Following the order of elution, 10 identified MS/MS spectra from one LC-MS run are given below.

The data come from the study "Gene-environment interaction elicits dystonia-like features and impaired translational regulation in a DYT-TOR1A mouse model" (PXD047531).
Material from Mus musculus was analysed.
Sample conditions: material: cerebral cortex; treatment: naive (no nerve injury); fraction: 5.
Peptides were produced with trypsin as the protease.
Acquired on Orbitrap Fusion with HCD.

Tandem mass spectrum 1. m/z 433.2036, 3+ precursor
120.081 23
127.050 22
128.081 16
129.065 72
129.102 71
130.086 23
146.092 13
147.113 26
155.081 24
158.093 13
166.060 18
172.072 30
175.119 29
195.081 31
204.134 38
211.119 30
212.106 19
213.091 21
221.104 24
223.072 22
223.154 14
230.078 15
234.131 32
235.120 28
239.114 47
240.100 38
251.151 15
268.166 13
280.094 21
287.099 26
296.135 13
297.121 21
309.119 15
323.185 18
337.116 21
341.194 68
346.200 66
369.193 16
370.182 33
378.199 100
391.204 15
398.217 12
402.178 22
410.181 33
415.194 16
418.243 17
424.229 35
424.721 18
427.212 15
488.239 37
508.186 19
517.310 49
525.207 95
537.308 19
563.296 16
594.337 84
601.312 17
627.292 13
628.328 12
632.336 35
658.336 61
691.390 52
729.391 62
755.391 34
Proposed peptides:
  QQGGGDPGLM[Oxidation]HGK (0.99)
Chemical formula: C52H84N18O19S
Precursor mass error: +0.7 ppm
Fragment ions:
| m/z | ion |
|---|---|
| 129.10 | y1-H2O |
| 130.09 | y1-NH3 |
| 147.11 | y1 |
| 172.07 | internal-GGG |
| 204.13 | y2 |
| 230.08 | internal-GGD |
| 239.11 | b2-H2O |
| 240.10 | b2-NH3 |
| 268.17 | internal-PGL |
| 287.10 | internal-GGGD |
| 296.14 | b3-H2O |
| 297.12 | b3-NH3 |
| 323.19 | y3-H2O |
| 341.19 | y3 |
| 346.20 | y7-CH4SO++ |
| 378.20 | y7++ |
| 410.18 | b5-H2O |
| 424.23 | y4-CH4SO |
| 525.21 | b6-H2O |
| 594.34 | y6-CH4SO |
| 601.31 | y5 |
| 658.34 | y6 |
| 691.39 | y7-CH4SO |
| 755.39 | y7 |

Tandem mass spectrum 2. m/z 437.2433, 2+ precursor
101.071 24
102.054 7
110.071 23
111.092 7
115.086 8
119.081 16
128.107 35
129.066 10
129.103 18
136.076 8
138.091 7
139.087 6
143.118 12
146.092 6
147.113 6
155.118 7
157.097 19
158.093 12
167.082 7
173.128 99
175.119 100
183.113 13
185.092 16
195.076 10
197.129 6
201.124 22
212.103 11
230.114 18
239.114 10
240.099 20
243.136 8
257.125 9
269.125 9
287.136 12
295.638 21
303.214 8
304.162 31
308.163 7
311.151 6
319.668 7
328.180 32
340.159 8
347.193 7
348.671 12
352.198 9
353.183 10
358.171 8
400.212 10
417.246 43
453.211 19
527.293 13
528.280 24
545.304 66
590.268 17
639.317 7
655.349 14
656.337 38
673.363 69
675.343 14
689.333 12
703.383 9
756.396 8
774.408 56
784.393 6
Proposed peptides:
  VTQQLER (0.99)
Chemical formula: C36H64N12O13
Precursor mass error: +0.5 ppm
Fragment ions:
| m/z | ion |
|---|---|
| 101.07 | immonium Q |
| 102.05 | immonium E |
| 158.09 | y1-NH3 |
| 173.13 | a2 |
| 175.12 | y1 |
| 183.11 | b2-H2O |
| 201.12 | b2 |
| 212.10 | internal-TQ-H2O |
| 230.11 | internal-TQ |
| 243.14 | internal-LE |
| 257.13 | internal-QQ |
| 287.14 | y2-NH3 |
| 304.16 | y2 |
| 328.18 | y5-H2O++ |
| 340.16 | internal-TQQ-H2O |
| 358.17 | internal-TQQ |
| 417.25 | y3 |
| 527.29 | y4-H2O |
| 528.28 | y4-NH3 |
| 545.30 | y4 |
| 655.35 | y5-H2O |
| 656.34 | y5-NH3 |
| 673.36 | y5 |
| 756.40 | y6-H2O |
| 774.41 | y6 |

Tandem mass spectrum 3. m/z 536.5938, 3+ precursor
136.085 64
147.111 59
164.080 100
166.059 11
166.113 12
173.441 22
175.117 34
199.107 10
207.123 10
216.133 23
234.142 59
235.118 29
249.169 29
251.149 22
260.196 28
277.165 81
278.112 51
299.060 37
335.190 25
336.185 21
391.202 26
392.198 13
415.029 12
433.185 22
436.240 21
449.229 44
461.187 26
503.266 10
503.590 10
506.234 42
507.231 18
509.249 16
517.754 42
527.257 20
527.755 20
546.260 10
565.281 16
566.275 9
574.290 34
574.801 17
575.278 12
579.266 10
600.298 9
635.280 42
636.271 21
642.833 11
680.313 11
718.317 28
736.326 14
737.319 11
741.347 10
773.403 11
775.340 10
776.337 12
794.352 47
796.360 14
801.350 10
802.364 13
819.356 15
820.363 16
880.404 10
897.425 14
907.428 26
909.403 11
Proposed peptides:
  [Gln->pyro-Glu]-QDPHLHPENPERR (0.90)
Chemical formula: C68H102N24O22
Precursor mass error: -0.3 ppm
Fragment ions:
| m/z | ion |
|---|---|
| 166.11 | y2++ |
| 175.12 | y1 |
| 336.19 | y5++ |
| 392.20 | y6-NH3++ |
| 449.23 | y7++ |
| 461.19 | b4 |
| 509.25 | y8-NH3++ |
| 517.75 | y8++ |
| 642.83 | y10++ |

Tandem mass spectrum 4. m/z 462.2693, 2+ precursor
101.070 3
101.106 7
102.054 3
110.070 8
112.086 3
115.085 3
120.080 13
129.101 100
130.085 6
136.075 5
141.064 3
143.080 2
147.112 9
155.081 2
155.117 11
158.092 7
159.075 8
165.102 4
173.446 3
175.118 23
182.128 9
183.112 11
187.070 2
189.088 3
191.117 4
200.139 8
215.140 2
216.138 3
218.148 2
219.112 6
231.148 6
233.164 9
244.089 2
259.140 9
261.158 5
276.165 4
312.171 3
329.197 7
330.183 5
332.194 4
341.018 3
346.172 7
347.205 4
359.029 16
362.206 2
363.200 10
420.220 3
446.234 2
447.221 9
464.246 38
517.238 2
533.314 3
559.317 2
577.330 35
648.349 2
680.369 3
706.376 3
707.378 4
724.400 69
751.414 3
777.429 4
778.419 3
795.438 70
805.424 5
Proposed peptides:
  KAFITSTR (0.99)
Chemical formula: C41H70N12O12
Precursor mass error: +0.5 ppm
Fragment ions:
| m/z | ion |
|---|---|
| 101.11 | a1 |
| 112.09 | immonium R-NH3 |
| 120.08 | immonium F |
| 158.09 | y1-NH3 |
| 175.12 | y1 |
| 182.13 | b2-H2O |
| 183.11 | b2-NH3 |
| 189.09 | internal-TS |
| 191.12 | internal-AF-CO |
| 200.14 | b2 |
| 215.14 | internal-IT |
| 219.11 | internal-AF |
| 233.16 | internal-FI-CO |
| 259.14 | y2-NH3 |
| 261.16 | internal-FI |
| 276.17 | y2 |
| 329.20 | b3-H2O |
| 330.18 | b3-NH3 |
| 332.19 | internal-AFI |
| 346.17 | y3-NH3 |
| 347.21 | b3 |
| 362.21 | internal-FIT |
| 363.20 | y3 |
| 446.23 | y4-H2O |
| 447.22 | y4-NH3 |
| 464.25 | y4 |
| 559.32 | y5-H2O |
| 577.33 | y5 |
| 706.38 | y6-H2O |
| 707.38 | y6-NH3 |
| 724.40 | y6 |
| 777.43 | y7-H2O |
| 778.42 | y7-NH3 |
| 795.44 | y7 |

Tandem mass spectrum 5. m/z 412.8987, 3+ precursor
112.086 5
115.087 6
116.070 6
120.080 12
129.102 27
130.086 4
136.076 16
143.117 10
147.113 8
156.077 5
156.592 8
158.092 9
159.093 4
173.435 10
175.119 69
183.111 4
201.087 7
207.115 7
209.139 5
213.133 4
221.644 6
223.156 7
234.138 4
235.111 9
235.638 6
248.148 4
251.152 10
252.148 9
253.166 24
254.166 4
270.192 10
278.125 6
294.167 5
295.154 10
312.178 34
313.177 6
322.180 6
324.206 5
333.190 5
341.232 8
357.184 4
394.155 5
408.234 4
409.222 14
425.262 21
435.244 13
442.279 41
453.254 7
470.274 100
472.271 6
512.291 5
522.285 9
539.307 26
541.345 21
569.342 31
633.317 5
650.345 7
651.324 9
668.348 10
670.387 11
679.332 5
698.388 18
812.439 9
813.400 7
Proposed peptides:
  LRAEVENLHR (0.99)
Chemical formula: C52H89N19O16
Precursor mass error: +0.6 ppm
Fragment ions:
| m/z | ion |
|---|---|
| 112.09 | immonium R-NH3 |
| 156.59 | y2++ |
| 158.09 | y1-NH3 |
| 175.12 | y1 |
| 201.09 | internal-AE |
| 213.13 | y3++ |
| 223.16 | internal-LH-CO |
| 235.64 | b4++ |
| 251.15 | internal-LH |
| 253.17 | b2-NH3 |
| 270.19 | b2 |
| 294.17 | y2-H2O |
| 295.15 | y2-NH3 |
| 312.18 | y2 |
| 324.21 | b3-NH3 |
| 341.23 | b3 |
| 408.23 | y3-NH3 |
| 425.26 | y3 |
| 442.28 | a4 |
| 453.25 | b4-NH3 |
| 470.27 | b4 |
| 522.29 | y4-NH3 |
| 539.31 | y4 |
| 541.35 | a5 |
| 569.34 | b5 |
| 650.35 | y5-H2O |
| 651.32 | y5-NH3 |
| 668.35 | y5 |
| 670.39 | a6 |
| 698.39 | b6 |
| 812.44 | b7 |

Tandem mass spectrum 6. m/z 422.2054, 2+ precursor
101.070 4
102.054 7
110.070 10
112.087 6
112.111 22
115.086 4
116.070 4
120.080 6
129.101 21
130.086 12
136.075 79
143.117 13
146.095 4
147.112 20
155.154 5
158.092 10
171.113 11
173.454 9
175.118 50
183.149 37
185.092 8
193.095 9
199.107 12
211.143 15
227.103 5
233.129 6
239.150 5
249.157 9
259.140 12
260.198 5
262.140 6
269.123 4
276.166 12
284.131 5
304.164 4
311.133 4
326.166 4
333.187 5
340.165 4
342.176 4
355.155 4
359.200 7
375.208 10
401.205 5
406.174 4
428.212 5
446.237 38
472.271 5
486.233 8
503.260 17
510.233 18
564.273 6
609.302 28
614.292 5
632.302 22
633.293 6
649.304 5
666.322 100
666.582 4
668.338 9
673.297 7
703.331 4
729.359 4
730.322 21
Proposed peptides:
  LGYSM[Oxidation]TR (0.99)
Chemical formula: C35H58N10O12S
Precursor mass error: +0.7 ppm
Fragment ions:
| m/z | ion |
|---|---|
| 112.09 | immonium R-NH3 |
| 136.08 | immonium Y |
| 143.12 | a2 |
| 158.09 | y1-NH3 |
| 171.11 | b2 |
| 175.12 | y1 |
| 259.14 | y2-NH3 |
| 276.17 | y2 |
| 359.20 | y3-CH4SO |
| 406.17 | y3-NH3 |
| 446.24 | y4-CH4SO |
| 510.23 | y4 |
| 609.30 | y5-CH4SO |
| 666.32 | y6-CH4SO |
| 673.30 | y5 |
| 730.32 | y6 |

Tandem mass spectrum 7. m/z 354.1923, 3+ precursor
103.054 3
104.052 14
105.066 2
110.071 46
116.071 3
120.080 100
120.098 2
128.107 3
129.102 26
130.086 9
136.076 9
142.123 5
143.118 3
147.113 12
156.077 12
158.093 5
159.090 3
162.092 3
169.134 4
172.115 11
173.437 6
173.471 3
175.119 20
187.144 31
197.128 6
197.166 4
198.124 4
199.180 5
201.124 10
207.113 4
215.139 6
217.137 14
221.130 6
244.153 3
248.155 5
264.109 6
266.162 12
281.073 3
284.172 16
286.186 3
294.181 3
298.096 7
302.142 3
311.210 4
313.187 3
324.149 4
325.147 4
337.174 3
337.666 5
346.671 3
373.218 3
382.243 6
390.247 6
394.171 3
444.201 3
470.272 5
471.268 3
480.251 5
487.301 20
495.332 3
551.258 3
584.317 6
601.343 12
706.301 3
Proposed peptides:
  KLIDFC[Carbamidomethyl]HK (0.90)
Chemical formula: C48H77N13O12S
Precursor mass error: +1.4 ppm
Fragment ions:
| m/z | ion |
|---|---|
| 110.07 | immonium H |
| 120.08 | immonium F |
| 129.10 | y1-H2O |
| 130.09 | y1-NH3 |
| 147.11 | y1 |
| 169.13 | b3-H2O++ |
| 266.16 | y2-H2O |
| 284.17 | y2 |
| 444.20 | y3 |
| 706.30 | y5 |

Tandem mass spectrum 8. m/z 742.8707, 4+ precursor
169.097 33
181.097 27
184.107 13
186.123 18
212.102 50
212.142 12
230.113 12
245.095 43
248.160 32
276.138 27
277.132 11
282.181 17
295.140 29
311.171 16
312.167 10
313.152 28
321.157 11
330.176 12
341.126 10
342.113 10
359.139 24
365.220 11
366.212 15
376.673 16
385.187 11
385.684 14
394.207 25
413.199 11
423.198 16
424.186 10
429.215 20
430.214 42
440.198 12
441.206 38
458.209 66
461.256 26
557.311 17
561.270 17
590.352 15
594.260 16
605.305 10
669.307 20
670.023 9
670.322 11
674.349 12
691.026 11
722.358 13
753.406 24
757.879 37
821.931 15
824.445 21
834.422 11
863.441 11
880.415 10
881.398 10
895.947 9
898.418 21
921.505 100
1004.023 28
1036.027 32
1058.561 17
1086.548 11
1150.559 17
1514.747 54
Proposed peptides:
  M[Oxidation]PNVPNTQPAIM[Oxidation]KPTEEHPAYTQITK (0.99)
Chemical formula: C129H206N34O42S2
Precursor mass error: +2.2 ppm
Fragment ions:
| m/z | ion |
|---|---|
| 169.10 | internal-PA |
| 181.10 | b2-CH4SO |
| 184.11 | internal-PN-CO |
| 212.10 | internal-PN |
| 230.11 | internal-TQ |
| 245.10 | b2 |
| 248.16 | y2 |
| 276.14 | internal-M[Oxidation]K |
| 282.18 | internal-PAI |
| 295.14 | b3-CH4SO |
| 311.17 | internal-PNV |
| 313.15 | internal-PNT |
| 341.13 | b3-H2O |
| 342.11 | b3-NH3 |
| 359.14 | b3 |
| 394.21 | b4-CH4SO |
| 429.22 | internal-PAIM[Oxidation] |
| 430.21 | a4 |
| 440.20 | b4-H2O |
| 441.21 | internal-PNTQ |
| 458.21 | b4 |
| 461.26 | y8++ |
| 557.31 | internal-PAIM[Oxidation]K |
| 561.27 | internal-PAYTQ |
| 590.35 | y5 |
| 605.31 | b6-CH4SO |
| 669.31 | b6 |
| 674.35 | internal-PAYTQI |
| 691.03 | y18+++ |
| 753.41 | y6 |
| 757.88 | y13++ |
| 821.93 | y14++ |
| 824.45 | y7 |
| 881.40 | b8-NH3 |
| 898.42 | b8 |
| 921.51 | y8 |
| 1036.03 | y18++ |
| 1058.56 | y9 |
| 1514.75 | y13 |

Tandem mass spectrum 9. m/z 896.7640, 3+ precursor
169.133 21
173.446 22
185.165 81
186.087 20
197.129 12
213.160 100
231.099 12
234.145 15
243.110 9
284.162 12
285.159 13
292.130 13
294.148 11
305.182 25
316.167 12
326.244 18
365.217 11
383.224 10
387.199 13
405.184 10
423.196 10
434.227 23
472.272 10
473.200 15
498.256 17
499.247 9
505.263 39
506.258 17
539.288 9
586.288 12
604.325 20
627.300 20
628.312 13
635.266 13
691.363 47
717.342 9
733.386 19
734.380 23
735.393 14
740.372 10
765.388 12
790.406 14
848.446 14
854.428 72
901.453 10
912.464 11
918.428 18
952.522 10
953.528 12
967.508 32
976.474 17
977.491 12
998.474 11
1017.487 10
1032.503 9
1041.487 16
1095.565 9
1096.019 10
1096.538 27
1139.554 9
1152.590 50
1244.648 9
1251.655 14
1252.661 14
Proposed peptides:
  TENQISSLEAM[Oxidation]VQSIEFTQIEM[Oxidation]K (0.90)
Chemical formula: C113H186N28O43S2
Precursor mass error: +1.2 ppm
Fragment ions:
| m/z | ion |
|---|---|
| 231.10 | b2 |
| 294.15 | y2 |
| 405.18 | y3-H2O |
| 423.20 | y3 |
| 473.20 | b4 |
| 586.29 | b5 |
| 765.39 | y6 |
| 912.46 | y7 |
| 1041.49 | y8 |

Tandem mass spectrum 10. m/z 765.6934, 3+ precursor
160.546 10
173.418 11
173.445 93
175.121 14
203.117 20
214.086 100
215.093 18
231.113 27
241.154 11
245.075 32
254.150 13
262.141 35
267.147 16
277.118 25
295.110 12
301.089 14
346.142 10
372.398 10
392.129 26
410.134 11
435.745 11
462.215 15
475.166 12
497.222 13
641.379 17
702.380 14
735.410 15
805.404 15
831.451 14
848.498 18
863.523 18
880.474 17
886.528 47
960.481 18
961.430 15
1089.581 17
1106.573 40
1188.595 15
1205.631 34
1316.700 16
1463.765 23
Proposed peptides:
  FM[Oxidation]DEFFEQVEEIRGFIDK (0.90)
Chemical formula: C105H151N23O33S
Precursor mass error: +0.8 ppm
Fragment ions:
| m/z | ion |
|---|---|
| 231.11 | b2-CH4SO |
| 262.14 | y2 |
| 295.11 | b2 |
| 392.13 | b3-H2O |
| 410.13 | b3 |
| 735.41 | y6 |
| 805.40 | y13++ |
| 831.45 | y7-NH3 |
| 848.50 | y7 |
| 1106.57 | y9 |
| 1188.60 | y10-NH3 |
| 1205.63 | y10 |
| 1316.70 | y11-NH3 |